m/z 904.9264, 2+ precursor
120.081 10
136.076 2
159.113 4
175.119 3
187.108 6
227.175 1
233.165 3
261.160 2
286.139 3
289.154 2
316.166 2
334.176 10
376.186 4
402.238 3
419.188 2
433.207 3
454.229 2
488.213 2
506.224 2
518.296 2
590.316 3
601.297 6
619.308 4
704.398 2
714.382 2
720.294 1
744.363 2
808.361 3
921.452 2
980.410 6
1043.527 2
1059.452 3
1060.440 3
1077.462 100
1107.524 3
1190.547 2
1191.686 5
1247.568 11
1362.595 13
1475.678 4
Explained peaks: y1 175.119, y3 419.188, y5 720.294, y7 980.410, y8 1077.462, y9 1190.547, y10 1247.568, y11 1362.595, y12 1475.678, b2 187.108, b3 334.176, b6 619.308, y8-H2O 1059.452, y8-NH3 1060.440, b3-H2O 316.166, b6-H2O 601.297, b7-H2O 714.382, a2 159.113, internal-FI-CO 233.165, internal-FI 261.160, internal-IDG 286.139, internal-FID 376.186, internal-FIDG 433.207, immonium F 120.081, immonium Y 136.076
Possible sequences: {"SVFIDGLPPYWDEDR": "99%"}
Modified residues: none | Calculated monoisotopic mass: 1807.8417 Da | Precursor error: -1.9 ppm | Share of listed intensity explained: 85% | Backbone bonds with an ion: 10 of 14 | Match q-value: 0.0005 | Order not shown by the fragments: S1-V2, P9-Y10, W11-D12, E13-D14

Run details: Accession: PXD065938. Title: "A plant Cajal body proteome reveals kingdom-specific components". Derived from Nicotiana benthamiana. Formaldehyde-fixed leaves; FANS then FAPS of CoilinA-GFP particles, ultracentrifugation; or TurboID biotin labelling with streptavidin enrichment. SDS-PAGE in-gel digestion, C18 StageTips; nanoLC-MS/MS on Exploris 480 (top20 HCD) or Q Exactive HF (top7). Sample details: material: leaf nuclear fractions and isolated Cajal bodies; extract: fluorescence-activated sorted nuclei and particles, crosslink reversed; method: label-free, Orbitrap Exploris 480, top20 HCD; pooled peak list. The protease used was trypsin. Fragment m/z values are singly charged equivalents where a charge could be assigned, and as recorded otherwise.